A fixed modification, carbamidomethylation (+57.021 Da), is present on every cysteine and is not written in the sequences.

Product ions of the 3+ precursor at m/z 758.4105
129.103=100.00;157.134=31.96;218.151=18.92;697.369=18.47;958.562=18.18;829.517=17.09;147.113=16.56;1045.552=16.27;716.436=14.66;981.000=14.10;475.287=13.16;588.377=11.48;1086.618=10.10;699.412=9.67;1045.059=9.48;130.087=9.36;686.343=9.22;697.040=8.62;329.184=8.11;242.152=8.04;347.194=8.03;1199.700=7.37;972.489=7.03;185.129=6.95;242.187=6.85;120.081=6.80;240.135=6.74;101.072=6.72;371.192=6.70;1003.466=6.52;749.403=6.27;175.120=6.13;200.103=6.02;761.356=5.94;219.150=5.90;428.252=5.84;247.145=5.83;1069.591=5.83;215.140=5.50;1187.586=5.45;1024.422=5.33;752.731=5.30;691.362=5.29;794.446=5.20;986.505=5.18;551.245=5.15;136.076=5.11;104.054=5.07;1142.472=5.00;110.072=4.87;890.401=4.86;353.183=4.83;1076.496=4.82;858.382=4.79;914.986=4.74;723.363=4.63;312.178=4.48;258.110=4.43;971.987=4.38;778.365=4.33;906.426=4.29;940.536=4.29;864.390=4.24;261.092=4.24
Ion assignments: 147.113 y1 | 218.151 y2 | 347.194 y3 | 475.287 y4 | 588.377 y5 | 716.436 y6 | 829.517 y7 | 958.562 y8 | 1086.618 y9 | 1199.700 y10 | 794.446 y13(2+) | 981.000 y16(2+) | 1045.059 y17(2+) | 697.040 y17(3+) | 185.129 b2 | 428.252 b4 | 686.343 b6 | 129.103 y1-H2O | 130.087 y1-NH3 | 329.184 y3-H2O | 699.412 y6-NH3 | 1069.591 y9-NH3 | 914.986 y15-NH3(2+) | 971.987 y16-H2O(2+) | 972.489 y16-NH3(2+) | 157.134 a2 | 752.731 p-NH3(3+) | 242.152 int(LQ) | 242.187 int(LK) | 258.110 int(QE) | 261.092 int(ME) | 353.183 int(ELQ-H2O) | 371.192 int(ELQ) | 101.072 immonium Q | 104.054 immonium M | 697.369 y17(3+) M+1 | 1045.552 y17(2+) M+1
Interpretation: ALKDEEKMELQEIQLKEAK
Match confidence: confident, 99%
Modified residues: none
Molecular formula: C98H169N25O34S
Mass error: +4.9 ppm
Bond coverage: 14 of 18
Order not shown by the fragments: A1-L2, K7-E9

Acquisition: The material is from Homo sapiens. Sample details: material: cell line; strain: OVCA433. Proteins were cut into peptides with trypsin. The spectra were recorded with HCD fragmentation.